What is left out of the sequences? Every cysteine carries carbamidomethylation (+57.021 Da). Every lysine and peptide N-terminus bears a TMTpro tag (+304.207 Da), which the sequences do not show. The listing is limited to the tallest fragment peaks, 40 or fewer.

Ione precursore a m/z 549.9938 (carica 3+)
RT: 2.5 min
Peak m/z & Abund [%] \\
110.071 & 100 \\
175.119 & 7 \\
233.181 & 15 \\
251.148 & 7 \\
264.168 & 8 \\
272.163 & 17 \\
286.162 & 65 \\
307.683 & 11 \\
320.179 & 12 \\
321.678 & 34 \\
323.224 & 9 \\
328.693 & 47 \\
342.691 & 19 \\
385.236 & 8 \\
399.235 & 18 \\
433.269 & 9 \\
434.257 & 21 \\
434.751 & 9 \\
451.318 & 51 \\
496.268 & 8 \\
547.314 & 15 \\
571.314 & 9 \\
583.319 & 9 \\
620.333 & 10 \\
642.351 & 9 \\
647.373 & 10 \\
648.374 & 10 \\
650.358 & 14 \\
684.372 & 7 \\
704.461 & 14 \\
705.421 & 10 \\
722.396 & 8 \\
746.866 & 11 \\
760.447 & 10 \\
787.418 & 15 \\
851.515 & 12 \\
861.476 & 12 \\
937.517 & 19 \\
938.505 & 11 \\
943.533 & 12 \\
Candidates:
1) QNHLASLEK (prob. 0.99)
Mods: only the fixed ones; Calculated mass: 1646.9601 Da; Matched intensity: 38%; Backbone bonds with an ion: 6 of 8; Species: Homo sapiens; Measured neutral mass: 1646.960 Da
Peak assignments:
H immonium: 110.071
y1: 451.318
b3²⁺: 342.691
b6-H2O: 937.517
b4²⁺: 399.235
b2: 547.314
y5: 851.515
b6-NH3: 938.505
b5²⁺: 434.751
b1: 433.269
b3: 684.372

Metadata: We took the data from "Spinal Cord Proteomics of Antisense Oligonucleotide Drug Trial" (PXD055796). The biological material was derived from Homo sapiens. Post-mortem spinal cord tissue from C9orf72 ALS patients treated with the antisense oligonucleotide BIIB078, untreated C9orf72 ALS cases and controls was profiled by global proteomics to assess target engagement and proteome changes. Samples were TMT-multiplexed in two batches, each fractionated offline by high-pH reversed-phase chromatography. The protease used was trypsin. MS/MS on Orbitrap Astral, fragmentation by HCD.